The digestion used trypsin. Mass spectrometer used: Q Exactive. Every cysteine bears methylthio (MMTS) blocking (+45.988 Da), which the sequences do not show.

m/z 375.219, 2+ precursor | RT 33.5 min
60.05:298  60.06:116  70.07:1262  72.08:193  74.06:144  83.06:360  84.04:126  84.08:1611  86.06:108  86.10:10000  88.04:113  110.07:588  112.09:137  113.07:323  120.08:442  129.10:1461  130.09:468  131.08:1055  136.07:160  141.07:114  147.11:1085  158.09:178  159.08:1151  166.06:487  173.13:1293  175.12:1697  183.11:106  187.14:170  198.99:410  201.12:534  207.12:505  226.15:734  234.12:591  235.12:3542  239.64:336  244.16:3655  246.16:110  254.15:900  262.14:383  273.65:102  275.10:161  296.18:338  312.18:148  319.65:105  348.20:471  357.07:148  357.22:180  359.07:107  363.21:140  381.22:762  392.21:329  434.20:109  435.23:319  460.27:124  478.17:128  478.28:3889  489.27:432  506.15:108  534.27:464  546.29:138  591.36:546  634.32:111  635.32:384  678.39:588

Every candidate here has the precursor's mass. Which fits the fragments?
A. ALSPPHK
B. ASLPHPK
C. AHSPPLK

It is B, ASLPHPK. Matched fragment ions of the b and y series: 5 for A, 9 for B and 2 for C.

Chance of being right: 99%
Annotated peaks:
| m/z | ion |
|---|---|
| 60.05 | imm(S) |
| 70.07 | imm(P) |
| 84.08 | imm(K-17) |
| 86.10 | imm(L/I) |
| 110.07 | imm(H) |
| 129.10 | y1-18 |
| 130.09 | y1-17 |
| 131.08 | a2 |
| 141.07 | b2-18 |
| 147.11 | y1 |
| 159.08 | b2 |
| 173.13 | int SL-28 |
| 183.11 | int SL-18 |
| 201.12 | int SL |
| 207.12 | int PH-28 |
| 226.15 | y2-18 |
| 235.12 | int PH |
| 239.64 | y4^2+ |
| 244.16 | y2 |
| 254.15 | b3-18 |
| 296.18 | y5^2+ |
| 348.20 | int LPH |
| 363.21 | y3-18 |
| 381.22 | y3 |
| 435.23 | int SLPH |
| 478.28 | y4 |
| 591.36 | y5 |
| 678.39 | y6 |